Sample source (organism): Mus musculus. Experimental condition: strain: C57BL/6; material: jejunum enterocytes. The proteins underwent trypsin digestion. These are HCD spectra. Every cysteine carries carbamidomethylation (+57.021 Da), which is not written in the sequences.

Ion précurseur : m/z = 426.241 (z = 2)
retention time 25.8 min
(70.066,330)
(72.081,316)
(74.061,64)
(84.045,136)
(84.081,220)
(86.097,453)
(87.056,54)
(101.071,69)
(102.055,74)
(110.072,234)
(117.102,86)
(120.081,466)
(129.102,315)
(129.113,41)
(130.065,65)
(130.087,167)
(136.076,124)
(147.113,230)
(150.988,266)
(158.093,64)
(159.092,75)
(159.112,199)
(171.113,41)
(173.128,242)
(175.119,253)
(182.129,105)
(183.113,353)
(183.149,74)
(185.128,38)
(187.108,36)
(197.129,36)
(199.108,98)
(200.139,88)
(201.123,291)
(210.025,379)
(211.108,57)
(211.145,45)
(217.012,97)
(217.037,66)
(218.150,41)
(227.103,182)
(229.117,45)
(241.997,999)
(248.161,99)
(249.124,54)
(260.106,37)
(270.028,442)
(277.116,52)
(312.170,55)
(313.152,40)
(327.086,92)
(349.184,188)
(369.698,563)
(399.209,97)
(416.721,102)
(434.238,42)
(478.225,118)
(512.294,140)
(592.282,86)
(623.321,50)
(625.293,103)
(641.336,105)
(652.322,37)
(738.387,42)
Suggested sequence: LPEISHR [98%]
Modifications: none
Calculated mass: 850.4661 Da
Source protein: Dedicator of cytokinesis protein 8 (Dock8, Q8C147)
Location: 1823-1829
Neutral mass: 850.467 Da
Peak identities:
(70.066,330) <immonium P>
(72.081,316) <?>
(74.061,64) <?>
(84.045,136) <immonium E-H2O>
(84.081,220) <?>
(86.097,453) <immonium L/I>
(87.056,54) <?>
(101.071,69) <?>
(102.055,74) <immonium E>
(110.072,234) <immonium H>
(117.102,86) <?>
(120.081,466) <?>
(129.102,315) <?>
(129.113,41) <immonium R>
(130.065,65) <?>
(130.087,167) <?>
(136.076,124) <?>
(147.113,230) <?>
(150.988,266) <?>
(158.093,64) <y1-NH3>
(159.092,75) <?>
(159.112,199) <?>
(171.113,41) <?>
(173.128,242) <?>
(175.119,253) <y1>
(182.129,105) <?>
(183.113,353) <?>
(183.149,74) <a2>
(185.128,38) <?>
(187.108,36) <?>
(197.129,36) <?>
(199.108,98) <?>
(200.139,88) <?>
(201.123,291) <?>
(210.025,379) <?>
(211.108,57) <?>
(211.145,45) <b2>
(217.012,97) <?>
(217.037,66) <?>
(218.150,41) <?>
(227.103,182) <?>
(229.117,45) <?>
(241.997,999) <?>
(248.161,99) <?>
(249.124,54) <?>
(260.106,37) <?>
(270.028,442) <?>
(277.116,52) <?>
(312.170,55) <y5-H2O^2>
(313.152,40) <?>
(327.086,92) <?>
(349.184,188) <?>
(369.698,563) <y6^2>
(399.209,97) <y3>
(416.721,102) <?>
(434.238,42) <?>
(478.225,118) <?>
(512.294,140) <y4>
(592.282,86) <?>
(623.321,50) <y5-H2O>
(625.293,103) <?>
(641.336,105) <y5>
(652.322,37) <?>
(738.387,42) <y6>